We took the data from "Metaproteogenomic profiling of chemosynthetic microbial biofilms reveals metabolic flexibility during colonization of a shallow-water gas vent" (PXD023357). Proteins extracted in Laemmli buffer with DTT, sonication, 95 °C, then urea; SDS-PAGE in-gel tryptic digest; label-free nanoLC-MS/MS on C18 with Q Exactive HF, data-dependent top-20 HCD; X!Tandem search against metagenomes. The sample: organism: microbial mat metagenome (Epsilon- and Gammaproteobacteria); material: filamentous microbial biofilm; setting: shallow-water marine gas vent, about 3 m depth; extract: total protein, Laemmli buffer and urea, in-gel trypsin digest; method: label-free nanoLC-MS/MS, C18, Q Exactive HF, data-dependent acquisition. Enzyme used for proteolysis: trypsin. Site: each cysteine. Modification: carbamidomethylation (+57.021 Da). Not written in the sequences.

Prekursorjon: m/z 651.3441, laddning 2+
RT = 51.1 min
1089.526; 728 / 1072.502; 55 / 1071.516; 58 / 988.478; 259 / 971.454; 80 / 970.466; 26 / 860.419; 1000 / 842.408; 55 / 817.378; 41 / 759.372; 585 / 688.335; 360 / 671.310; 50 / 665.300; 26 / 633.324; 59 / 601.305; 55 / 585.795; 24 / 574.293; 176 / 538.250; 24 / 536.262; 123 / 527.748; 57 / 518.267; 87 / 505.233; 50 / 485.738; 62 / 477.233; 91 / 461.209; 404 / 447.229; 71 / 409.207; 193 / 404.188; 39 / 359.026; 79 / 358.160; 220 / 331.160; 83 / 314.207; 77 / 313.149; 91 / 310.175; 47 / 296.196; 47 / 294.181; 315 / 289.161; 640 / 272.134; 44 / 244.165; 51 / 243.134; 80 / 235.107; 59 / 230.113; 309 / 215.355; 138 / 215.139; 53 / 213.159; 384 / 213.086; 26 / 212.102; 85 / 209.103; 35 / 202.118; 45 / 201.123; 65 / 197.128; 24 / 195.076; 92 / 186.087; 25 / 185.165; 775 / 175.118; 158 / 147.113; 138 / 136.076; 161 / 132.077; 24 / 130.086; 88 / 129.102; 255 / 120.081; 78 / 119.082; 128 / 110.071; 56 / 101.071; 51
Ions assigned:
y1	175.118
y2	289.161
y3	404.188
y4	461.209
y5	574.293
y6	688.335
y7	759.372
y8	860.419
y9	988.478
y10	1089.526
b2	213.159
b3	314.207
y2-17	272.134
y6-17	671.310
y8-18	842.408
y9-18	970.466
y9-17	971.454
y9-18^2+	485.738
y10-18	1071.516
y10-17	1072.502
y10-18^2+	536.262
y11-18^2+	585.795
b3-18	296.196
a2	185.165
int(AN)	186.087
int(VT)	201.123
int(TQ-28)	202.118
int(TQ-18)	212.102
int(TQ)	230.113
int(TQT-18)	313.149
int(TQT)	331.160
imm. Q	101.071
Matches:
#1 LVTQTANIGDNR (low, 50%)
#2 IVTQTANIGDNR (low, 50%)
The sequence fits with Ile and with Leu.
Precursor neutral mass: 1300.674 Da